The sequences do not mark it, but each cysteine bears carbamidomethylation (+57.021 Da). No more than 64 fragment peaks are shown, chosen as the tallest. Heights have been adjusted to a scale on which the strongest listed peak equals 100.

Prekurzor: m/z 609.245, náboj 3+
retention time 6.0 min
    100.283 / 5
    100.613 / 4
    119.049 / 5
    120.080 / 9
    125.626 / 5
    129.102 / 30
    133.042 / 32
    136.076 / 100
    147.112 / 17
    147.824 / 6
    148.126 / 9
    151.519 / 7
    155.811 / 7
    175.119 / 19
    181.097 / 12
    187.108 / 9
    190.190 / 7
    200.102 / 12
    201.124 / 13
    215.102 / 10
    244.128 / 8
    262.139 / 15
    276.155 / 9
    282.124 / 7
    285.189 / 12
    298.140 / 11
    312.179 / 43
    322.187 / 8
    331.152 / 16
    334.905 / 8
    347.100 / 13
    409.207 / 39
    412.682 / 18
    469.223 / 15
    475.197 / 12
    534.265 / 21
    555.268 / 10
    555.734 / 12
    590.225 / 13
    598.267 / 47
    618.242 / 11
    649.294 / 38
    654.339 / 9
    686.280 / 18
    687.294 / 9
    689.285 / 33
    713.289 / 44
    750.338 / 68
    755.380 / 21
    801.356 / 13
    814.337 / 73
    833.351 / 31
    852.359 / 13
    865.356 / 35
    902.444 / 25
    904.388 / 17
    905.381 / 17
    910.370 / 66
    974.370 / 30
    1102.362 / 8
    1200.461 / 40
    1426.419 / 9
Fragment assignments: y1 at 175.119 | y2 at 322.187 | y3 at 469.223 | y4 at 598.267 | y5 at 713.289 | y6 at 814.337 | y7 at 974.370 | b2 at 215.102 | b6 at 689.285 | b7 at 852.359 | y4-CH4SO at 534.265 | y5-CH4SO at 649.294 | y6-CH4SO at 750.338 | y7-CH4SO at 910.370 | a2 at 187.108 | internal DCA at 347.100 | internal KDCA at 475.197 | imm. F at 120.080 | imm. C(cam) at 133.042 | imm. Y at 136.076
Putative peptide: VDKDCAYCTDEM[Oxidation]FR
Certainty: firm
Chemical formula: C74H112N20O28S3
Monoisotopic mass: 1824.7117 Da
Share of listed intensity explained: 51%
Bonds covered: 9 of 13
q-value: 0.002
Observed mass: 1824.713 Da
Residues whose order the peaks leave open: V1-D2, K3-A6

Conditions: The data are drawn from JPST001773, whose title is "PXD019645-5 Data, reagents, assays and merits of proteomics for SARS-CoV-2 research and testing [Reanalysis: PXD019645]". Peptides were produced with trypsin as the protease. Source instrument: Orbitrap Fusion Lumos.